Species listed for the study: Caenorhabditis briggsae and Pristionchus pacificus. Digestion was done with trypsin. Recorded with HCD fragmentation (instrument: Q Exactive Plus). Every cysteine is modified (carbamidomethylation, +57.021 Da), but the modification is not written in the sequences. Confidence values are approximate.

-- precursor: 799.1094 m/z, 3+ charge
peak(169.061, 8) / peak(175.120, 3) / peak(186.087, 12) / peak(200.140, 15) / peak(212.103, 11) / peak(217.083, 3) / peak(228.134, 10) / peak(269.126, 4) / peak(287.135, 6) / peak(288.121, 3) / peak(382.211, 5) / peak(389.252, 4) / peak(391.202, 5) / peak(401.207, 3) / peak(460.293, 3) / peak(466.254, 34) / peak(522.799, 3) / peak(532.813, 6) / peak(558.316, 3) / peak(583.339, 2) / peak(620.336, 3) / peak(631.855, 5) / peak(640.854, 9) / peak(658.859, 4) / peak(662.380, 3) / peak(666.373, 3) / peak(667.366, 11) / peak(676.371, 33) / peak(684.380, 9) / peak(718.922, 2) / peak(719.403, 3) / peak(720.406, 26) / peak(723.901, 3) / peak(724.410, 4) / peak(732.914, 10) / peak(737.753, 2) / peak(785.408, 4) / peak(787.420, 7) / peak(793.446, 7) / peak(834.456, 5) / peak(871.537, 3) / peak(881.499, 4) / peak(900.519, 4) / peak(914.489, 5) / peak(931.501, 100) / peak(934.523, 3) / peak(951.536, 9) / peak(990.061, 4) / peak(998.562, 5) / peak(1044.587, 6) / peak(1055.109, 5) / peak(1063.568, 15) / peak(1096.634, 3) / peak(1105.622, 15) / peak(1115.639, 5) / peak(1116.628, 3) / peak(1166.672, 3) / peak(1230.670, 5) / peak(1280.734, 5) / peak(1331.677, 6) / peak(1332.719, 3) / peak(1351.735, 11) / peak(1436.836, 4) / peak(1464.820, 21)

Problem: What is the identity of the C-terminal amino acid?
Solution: Residue: lysine (K).

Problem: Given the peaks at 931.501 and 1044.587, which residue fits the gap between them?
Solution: Here the gap is 113.086, a match for leucine or isoleucine (L/I) with its residue mass of 113.084.

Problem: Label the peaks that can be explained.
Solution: 169.061 b2-NH3+ | 186.087 b2+ | 212.103 int PN | 217.083 int TD | 269.126 b3-H2O+ | 287.135 b3+ | 288.121 int TDA | 382.211 b4-H2O+ | 389.252 y3+ | 401.207 int LTDA | 460.293 y4+ | 466.254 y8++ | 522.799 y9++ | 532.813 b10++ | 558.316 y10++ | 583.339 b11++ | 631.855 b12-H2O++ | 640.854 b12++ | 666.373 b6-H2O+ | 667.366 b13-H2O++ | 676.371 b13++ | 684.380 b6+ | 720.406 y6+ | 723.901 b14-H2O++ | 732.914 b14++ | 834.456 y7+ | 931.501 y8+ | 934.523 y17++ | 951.536 b9+ | 998.562 y18++ | 1044.587 y9+ | 1105.622 y20++ | 1351.735 b13+ | 1464.820 b14+

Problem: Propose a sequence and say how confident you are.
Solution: GQTIQRPGILTDALPNPYANKK
Posterior probability: 0.99

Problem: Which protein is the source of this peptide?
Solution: Cyc-1 (WBGene00203480, A0A2A6BNR9, Pristionchus pacificus), residues 114 to 135.